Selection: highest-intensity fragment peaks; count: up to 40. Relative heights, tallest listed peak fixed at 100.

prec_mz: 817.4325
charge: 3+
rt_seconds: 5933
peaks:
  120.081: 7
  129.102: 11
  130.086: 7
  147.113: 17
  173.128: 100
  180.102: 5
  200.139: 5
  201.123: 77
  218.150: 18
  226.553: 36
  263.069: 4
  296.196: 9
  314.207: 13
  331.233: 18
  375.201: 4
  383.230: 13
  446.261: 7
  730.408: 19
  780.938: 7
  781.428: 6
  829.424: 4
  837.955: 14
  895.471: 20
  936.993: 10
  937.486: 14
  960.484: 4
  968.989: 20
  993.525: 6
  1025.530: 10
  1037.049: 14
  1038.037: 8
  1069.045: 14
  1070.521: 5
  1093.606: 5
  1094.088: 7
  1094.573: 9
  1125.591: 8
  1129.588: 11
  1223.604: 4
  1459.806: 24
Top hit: SILSLM[+15.9949]DNTPEEIRYLLDIAK
Assignment confidence: very strong
PTMs: oxidation on M6 | Backbone bonds with an ion: 12 of 20 | From protein: Ornithine carbamoyltransferase (argF, A0ABX5QQI8) | Protein positions: 9-29 | Taxon: Fervidobacterium changbaicum | Order taken from the database: S1-I2, P10-L17
Peak annotations: 147.113 (y1), 218.150 (y2), 331.233 (y3), 446.261 (y4), 1459.806 (y12), 730.408 (y12(2+)), 780.938 (y13(2+)), 837.955 (y14(2+)), 895.471 (y15(2+)), 968.989 (y16(2+)), 1025.530 (y17(2+)), 1069.045 (y18(2+)), 1125.591 (y19(2+)), 201.123 (b2), 314.207 (b3), 129.102 (y1-H2O), 130.086 (y1-NH3), 200.139 (y2-H2O), 936.993 (y16-CH4SO(2+)), 993.525 (y17-CH4SO(2+)), 1037.049 (y18-CH4SO(2+)), 296.196 (b3-H2O), 383.230 (b4-H2O), 1070.521 (b10-H2O), 173.128 (a2), 263.069 (int. M[+15.9949]D), 937.486 (y16-CH4SO(2+) iso1)

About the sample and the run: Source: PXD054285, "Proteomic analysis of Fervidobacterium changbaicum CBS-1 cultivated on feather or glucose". Organism of origin: Fervidobacterium changbaicum. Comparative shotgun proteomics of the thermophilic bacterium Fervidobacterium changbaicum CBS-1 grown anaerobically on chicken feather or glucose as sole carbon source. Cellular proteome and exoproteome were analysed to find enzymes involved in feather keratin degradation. Conditions of this sample: strain: CBS-1; genome: CP026721. Protease: trypsin. Mass spectrometer: Orbitrap Exploris 480.